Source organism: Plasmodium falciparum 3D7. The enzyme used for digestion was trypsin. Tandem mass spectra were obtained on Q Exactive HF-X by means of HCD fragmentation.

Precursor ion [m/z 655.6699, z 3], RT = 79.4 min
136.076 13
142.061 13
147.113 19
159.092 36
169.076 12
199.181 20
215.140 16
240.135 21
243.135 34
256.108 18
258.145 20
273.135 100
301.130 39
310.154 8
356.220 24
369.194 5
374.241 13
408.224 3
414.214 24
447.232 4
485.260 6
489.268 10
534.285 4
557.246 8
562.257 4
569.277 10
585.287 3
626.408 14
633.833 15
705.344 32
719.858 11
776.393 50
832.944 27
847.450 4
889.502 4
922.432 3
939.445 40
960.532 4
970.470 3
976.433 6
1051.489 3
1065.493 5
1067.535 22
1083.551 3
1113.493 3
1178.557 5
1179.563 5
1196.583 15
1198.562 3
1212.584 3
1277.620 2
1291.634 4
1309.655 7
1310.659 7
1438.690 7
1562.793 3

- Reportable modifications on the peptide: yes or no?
  No, there is none to report.

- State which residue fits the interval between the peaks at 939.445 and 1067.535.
  The two peaks differ by 128.090; this matches lysine (K), residue mass 128.095.

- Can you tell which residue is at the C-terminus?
  K, lysine.

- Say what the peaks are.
  147.113 y1+ +K, 374.241 y3+ +VQ, 489.268 y4+ +D, 705.344 y6+ +SE, 939.445 y8+ +YA, 1067.535 y9+ +K, 1196.583 y10+ +E, 1309.655 y11+ +I, 719.858 y12++ +E, 832.944 y14++ +II, 301.130 b2+ +NW, 414.214 b3+ +I, 258.145 y2-NH3+, 1179.563 y10-NH3+, 273.135 a2+, 215.140 IE-CO internal, 243.135 IE internal, 356.220 IIE internal, 485.260 IEIE internal, 136.076 immonium Y, 159.092 immonium W, 1310.659 y11+ iso1

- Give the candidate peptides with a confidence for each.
  NWIIEIEKYASEDVQK
Certainty: 99%
Other possibilities: none in contention

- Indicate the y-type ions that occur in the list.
  y1, y3, y4, y6, y8, y9, y10, y11, y12 and y14.

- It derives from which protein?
  Ras-related protein Rab-1B (PF3D7_0512600, A0A5K1K8H7), residues 101 to 116.